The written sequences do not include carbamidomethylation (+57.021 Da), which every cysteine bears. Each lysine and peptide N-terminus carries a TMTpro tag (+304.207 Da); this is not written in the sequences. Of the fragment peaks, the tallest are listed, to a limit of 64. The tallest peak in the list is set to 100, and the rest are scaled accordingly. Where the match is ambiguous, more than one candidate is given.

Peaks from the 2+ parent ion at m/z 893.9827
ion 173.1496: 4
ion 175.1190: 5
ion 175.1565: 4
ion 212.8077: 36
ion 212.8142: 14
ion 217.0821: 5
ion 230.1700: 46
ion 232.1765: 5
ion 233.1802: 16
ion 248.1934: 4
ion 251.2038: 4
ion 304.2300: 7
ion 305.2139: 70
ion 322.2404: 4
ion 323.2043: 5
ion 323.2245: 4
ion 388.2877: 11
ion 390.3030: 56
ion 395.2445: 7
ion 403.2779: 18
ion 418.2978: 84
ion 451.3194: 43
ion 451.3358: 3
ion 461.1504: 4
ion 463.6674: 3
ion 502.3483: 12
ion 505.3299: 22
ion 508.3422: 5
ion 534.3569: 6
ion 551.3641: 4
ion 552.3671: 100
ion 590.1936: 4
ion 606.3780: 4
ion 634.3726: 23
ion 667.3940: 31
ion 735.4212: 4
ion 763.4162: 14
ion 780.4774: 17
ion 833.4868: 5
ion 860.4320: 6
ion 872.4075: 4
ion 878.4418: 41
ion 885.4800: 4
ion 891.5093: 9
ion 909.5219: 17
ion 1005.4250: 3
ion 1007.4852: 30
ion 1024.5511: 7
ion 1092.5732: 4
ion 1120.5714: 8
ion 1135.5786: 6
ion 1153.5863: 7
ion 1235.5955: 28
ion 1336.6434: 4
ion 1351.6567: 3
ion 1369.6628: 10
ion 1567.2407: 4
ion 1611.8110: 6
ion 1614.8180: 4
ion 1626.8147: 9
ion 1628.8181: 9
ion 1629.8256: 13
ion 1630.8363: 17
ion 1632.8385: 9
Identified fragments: 451.32 y1 | 552.37 y2 | 667.39 y3 | 780.48 y4 | 909.52 y5 | 1024.55 y6 | 1153.59 y7 | 1369.66 y9 | 418.30 b1 | 505.33 b2 | 634.37 b3 | 763.42 b4 | 878.44 b5 | 1007.49 b6 | 1120.57 b7 | 1235.60 b8 | 1336.64 b9 | 534.36 y2-H2O | 891.51 y5-H2O | 1135.58 y7-H2O | 1351.66 y9-H2O | 860.43 b5-H2O | 390.30 a1 | 606.38 a3 | 735.42 a4 | 1092.57 a7 | 217.08 internal SE | 461.15 internal SEED | 305.21 whole tag
Proposed sequence: ISEEDELDTK
ID confidence: secure
Modifications: only the fixed ones | Chemical formula: C64[13C]14H129N13[15N]4O29 | Monoisotopic mass: 1785.9493 Da | Intensity explained: 68% | Bonds covered: 9 of 9 | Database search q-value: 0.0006 | Protein: Astrocytic phosphoprotein PEA-15 (Pea15, Q5U318) | Location: 89-98 | Species: Rattus norvegicus | Observed mass: 1785.951 Da | Residues whose order the peaks leave open: none

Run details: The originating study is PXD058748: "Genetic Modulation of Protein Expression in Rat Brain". Organism of origin: Rattus norvegicus. Experimental condition: material: whole brain. The protease here was trypsin. Instrument and fragmentation method: Orbitrap Fusion, HCD.